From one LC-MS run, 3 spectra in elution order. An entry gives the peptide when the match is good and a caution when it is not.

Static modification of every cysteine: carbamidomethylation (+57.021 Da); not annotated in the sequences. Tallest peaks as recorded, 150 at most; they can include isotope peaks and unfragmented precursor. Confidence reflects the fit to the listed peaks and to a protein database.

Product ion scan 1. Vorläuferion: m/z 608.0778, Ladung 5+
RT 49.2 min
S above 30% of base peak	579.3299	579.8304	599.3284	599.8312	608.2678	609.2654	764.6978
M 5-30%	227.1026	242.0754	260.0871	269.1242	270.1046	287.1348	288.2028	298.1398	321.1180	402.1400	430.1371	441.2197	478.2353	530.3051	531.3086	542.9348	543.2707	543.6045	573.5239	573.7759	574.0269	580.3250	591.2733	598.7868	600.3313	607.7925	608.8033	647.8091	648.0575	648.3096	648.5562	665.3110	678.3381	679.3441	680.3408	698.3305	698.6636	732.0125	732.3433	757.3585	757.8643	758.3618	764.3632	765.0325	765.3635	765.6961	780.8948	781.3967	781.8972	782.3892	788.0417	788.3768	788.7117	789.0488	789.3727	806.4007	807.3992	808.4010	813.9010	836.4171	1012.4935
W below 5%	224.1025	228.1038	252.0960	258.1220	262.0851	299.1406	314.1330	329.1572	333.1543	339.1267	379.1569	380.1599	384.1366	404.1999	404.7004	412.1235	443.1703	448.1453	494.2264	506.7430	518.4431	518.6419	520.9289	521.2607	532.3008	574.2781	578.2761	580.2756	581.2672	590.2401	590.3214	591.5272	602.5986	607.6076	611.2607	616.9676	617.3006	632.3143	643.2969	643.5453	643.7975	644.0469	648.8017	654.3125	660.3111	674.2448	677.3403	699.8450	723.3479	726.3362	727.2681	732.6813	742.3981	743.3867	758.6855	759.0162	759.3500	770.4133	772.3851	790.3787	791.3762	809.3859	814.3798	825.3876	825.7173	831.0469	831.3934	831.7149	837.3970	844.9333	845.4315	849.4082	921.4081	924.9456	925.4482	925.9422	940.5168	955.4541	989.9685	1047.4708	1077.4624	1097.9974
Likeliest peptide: EGTCPEAPTDECK(+42.01)PVKWCALSHHER
Match confidence: doubtful
Also possible: EGTCPEAPTDECKPVK(+42.01)WCALSHHER, doubtful
The peaks do not settle the modification site.
Measured neutral mass: 3035.353 Da
Peaks accounted for, assuming the first: 270.1046: b3-H2O, 287.1348: y2-NH3, 333.1543: y5++, 430.1371: b4-H2O, 441.2197: y3, 448.1453: b4, 578.2761: y4, 660.3111: y15+++, 665.3110: y5, 674.2448: b6, 727.2681: b7-H2O, 831.3934: y20+++, 836.4171: y13-H2O++, 921.4081: b16++, 989.9685: y15++, 1047.4708: y16++, 1097.9974: y17++

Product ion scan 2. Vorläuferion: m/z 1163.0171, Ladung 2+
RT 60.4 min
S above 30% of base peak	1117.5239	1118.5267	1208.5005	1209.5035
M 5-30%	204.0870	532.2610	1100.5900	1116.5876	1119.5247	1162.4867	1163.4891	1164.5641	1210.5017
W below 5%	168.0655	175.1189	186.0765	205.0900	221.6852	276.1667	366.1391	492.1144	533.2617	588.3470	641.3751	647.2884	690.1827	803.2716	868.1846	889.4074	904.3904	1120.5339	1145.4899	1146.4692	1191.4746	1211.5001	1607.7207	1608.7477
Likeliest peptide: unassigned
Measured neutral mass: 2324.020 Da

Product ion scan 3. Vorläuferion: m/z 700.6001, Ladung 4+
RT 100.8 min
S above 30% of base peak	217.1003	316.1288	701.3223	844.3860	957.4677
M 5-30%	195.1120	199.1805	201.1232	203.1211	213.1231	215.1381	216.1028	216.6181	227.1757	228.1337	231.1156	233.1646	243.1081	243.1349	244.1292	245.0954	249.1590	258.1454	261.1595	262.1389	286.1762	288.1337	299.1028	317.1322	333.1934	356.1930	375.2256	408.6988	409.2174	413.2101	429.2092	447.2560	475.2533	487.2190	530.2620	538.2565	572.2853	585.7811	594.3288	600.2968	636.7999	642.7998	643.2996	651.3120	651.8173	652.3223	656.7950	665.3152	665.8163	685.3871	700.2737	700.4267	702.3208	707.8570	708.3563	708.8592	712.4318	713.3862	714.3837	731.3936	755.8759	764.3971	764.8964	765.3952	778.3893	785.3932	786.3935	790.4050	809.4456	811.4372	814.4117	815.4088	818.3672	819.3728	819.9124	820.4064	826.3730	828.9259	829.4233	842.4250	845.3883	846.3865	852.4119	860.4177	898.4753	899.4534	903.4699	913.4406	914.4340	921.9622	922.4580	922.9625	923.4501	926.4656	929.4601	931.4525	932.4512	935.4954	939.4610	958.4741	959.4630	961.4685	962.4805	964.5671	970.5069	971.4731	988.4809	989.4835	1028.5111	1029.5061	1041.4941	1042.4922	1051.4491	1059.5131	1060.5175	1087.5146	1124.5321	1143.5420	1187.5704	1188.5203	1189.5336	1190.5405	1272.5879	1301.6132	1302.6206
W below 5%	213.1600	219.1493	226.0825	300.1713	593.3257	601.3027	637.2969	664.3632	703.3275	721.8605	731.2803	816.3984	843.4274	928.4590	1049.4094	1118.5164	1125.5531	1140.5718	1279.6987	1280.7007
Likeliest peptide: (+26.02)-SMGGKEDLIWELLNQAQEHFGKDK
Match confidence: tentative
Measured neutral mass: 2798.371 Da
Peaks accounted for: 199.1805: LI-CO internal, 215.1381: EL-CO internal, 217.1003: a2, 227.1757: LI internal, 228.1337: LN internal, 243.1081: NQ internal, 243.1349: EL internal, 244.1292: y2-H2O, 245.0954: b2, 258.1454: KE internal, 262.1389: y2, 288.1337: WE-CO internal, 300.1713: IW internal, 316.1288: WE internal, 317.1322: WE internal M+1, 333.1934: FGK internal, 356.1930: LNQ internal, 429.2092: IWE internal, 447.2560: y4, 530.2620: y9++, 572.2853: b10++, 585.7811: y10-NH3++, 594.3288: y5, 636.7999: b11++, 637.2969: b11++ M+1, 642.7998: y11-NH3++, 643.2996: y11-NH3++ M+1, 651.3120: y11++, 651.8173: y11++ M+1, 652.3223: y11++ M+2, 707.8570: y12++, 708.3563: y12++ M+1, 708.8592: y12++ M+2, 731.3936: y6, 755.8759: y13-NH3++, 764.3971: y13++, 764.8964: y13++ M+1, 765.3952: y13++ M+2, 814.4117: y20+++, 819.9124: y14-H2O++, 820.4064: y14-NH3++, 826.3730: b8-H2O, 828.9259: y14++, 829.4233: y14++ M+1, 842.4250: y7-H2O, 843.4274: y7-H2O M+1, 844.3860: b8, 845.3883: b8 M+1, 846.3865: b8 M+2, 860.4177: y7, 913.4406: y15-NH3++, 921.9622: y15++, 922.4580: y15++ M+1, 922.9625: y15++ M+2, 939.4610: b9-H2O, 957.4677: b9, 958.4741: b9 M+1, 961.4685: b17-H2O++, 971.4731: y8-NH3, 988.4809: y8, 989.4835: y8 M+1, 1041.4941: y9-H2O, 1042.4922: y9-H2O M+1, 1059.5131: y9, 1060.5175: y9 M+1, 1125.5531: b10-H2O, 1143.5420: b10, 1187.5704: y10, 1272.5879: b11, 1301.6132: y11, 1302.6206: y11 M+1

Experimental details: The sample analysed here came from Homo sapiens. Wound fluid proteins separated by gel; gel regions excised, reduced, alkylated, in-gel trypsin digested; retention time peptide standards spiked; nano-LC with trap column, 90 min gradient; Q Exactive HF data-dependent acquisition, label-free. Conditions of this sample: material: wound fluid; clinical group: fingertip amputation wound; treatment: silicone finger cap. The enzyme used for digestion was trypsin. Spectrometer: Q Exactive HF.